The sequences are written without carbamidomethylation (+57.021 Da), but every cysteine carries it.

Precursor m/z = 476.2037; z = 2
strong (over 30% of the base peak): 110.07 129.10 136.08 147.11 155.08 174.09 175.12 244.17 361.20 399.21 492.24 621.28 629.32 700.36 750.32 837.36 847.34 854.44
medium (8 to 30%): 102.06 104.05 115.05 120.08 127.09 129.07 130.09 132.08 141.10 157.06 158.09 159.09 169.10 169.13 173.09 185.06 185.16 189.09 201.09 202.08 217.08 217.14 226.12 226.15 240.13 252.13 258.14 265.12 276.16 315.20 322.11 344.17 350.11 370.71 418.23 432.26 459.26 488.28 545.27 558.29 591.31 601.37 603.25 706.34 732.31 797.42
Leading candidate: NSEEMWR [99%]
Modified residues: none | Elemental formula: C39H58N12O14S | Mass error: +1.3 ppm | Bonds covered: 6 of 6 | Species: Homo sapiens | Neutral mass: 950.393 Da | Order not shown by the fragments: none
Assignments:
102.06: imm E
104.05: imm M
158.09: y1-NH3
159.09: imm W
174.09: a2
175.12: y1
185.06: b2-NH3
202.08: b2
344.17: y2-NH3
361.20: y2
492.24: y3
621.28: y4
732.31: y5-H2O
750.32: y5
837.36: y6

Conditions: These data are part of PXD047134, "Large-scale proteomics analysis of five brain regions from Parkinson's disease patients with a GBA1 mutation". The material is from Homo sapiens. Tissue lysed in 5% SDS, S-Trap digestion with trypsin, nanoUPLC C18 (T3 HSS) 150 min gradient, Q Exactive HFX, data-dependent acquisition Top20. Recorded for this sample: material: brain tissue; clinical group: idiopathic Parkinson's disease. Protease: trypsin. How were the ions fragmented? By HCD.